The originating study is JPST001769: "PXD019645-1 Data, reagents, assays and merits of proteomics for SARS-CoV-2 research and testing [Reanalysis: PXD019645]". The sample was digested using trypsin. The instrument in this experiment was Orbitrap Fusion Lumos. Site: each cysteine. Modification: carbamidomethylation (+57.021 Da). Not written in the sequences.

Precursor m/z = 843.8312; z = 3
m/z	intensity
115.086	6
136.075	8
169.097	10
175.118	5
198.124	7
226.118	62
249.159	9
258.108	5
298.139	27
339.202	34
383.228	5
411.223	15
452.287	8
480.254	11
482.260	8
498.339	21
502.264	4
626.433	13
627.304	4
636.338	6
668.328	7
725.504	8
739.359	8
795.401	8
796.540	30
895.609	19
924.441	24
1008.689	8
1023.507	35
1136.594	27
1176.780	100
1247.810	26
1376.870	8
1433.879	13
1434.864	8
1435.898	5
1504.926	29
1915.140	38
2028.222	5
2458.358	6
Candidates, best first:
* LYPQLPAEIAGEAPALVAVKPLLR	99%
Molecular formula: C119H197N29O31; Theoretical neutral mass: 2528.4730 Da; Precursor mass error: -0.5 ppm; Intensity explained: 81%; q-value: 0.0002; Precursor neutral mass: 2528.472 Da; Order taken from the database: L1-Q4, P6-I9, P14-A15, P21-L23
Explained peaks: [(136.075, "imm. Y"), (169.097, "internal PA"), (175.118, "y1"), (198.124, "internal PQ-28"), (226.118, "internal PQ"), (249.159, "a2"), (258.108, "internal AGE"), (298.139, "internal PAE"), (339.202, "internal PQL"), (411.223, "internal LPAE"), (452.287, "internal PALVA"), (482.260, "internal PAEIA"), (498.339, "y4"), (502.264, "b4"), (626.433, "y5"), (636.338, "internal PQLPAE"), (725.504, "y6"), (796.540, "y7"), (895.609, "y8"), (1008.689, "y9"), (1136.594, "b11-17"), (1176.780, "y11"), (1247.810, "y12"), (1376.870, "y13"), (1433.879, "y14"), (1504.926, "y15"), (1915.140, "y19"), (2028.222, "y20")]